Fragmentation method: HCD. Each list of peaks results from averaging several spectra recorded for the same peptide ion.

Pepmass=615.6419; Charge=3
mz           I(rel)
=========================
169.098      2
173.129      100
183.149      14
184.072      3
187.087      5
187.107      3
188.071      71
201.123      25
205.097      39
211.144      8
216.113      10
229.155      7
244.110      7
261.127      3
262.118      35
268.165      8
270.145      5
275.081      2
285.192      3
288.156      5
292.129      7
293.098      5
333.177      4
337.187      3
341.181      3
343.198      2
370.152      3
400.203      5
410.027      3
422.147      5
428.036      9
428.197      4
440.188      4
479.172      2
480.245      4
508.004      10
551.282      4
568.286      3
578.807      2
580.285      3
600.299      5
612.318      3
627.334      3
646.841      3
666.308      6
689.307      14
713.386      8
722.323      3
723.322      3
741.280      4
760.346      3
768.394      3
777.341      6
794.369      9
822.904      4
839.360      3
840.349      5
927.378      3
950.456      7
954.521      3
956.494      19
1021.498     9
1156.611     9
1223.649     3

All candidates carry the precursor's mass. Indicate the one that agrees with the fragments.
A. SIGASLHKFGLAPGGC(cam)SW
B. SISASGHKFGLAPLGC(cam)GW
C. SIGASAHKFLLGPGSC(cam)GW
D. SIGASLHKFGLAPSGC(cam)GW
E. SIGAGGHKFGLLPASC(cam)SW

B fits best. Per candidate, the matched b and y ions number 5 for A, 13 for B, 6 for C, 7 for D and 6 for E.

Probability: 0.99
Identified fragments: 205.097: y1+, 262.118: y2+, 422.147: y3+, 479.172: y4+, 689.307: y6+, 760.346: y7+, 822.904: y16++, 201.123: b2+, 288.156: b3+, 768.394: b8+, 1156.611: b12+, 578.807: b12++, 627.334: b13++, 187.087: y1-H2O+, 244.110: y2-H2O+, 270.145: b3-H2O+, 341.181: b4-H2O+, 173.129: a2+, 169.098: int AP, 183.149: int PL-CO, 211.144: int PL, 268.165: int PLG, 275.081: int GC(cam)G, 428.197: int PLGC(cam)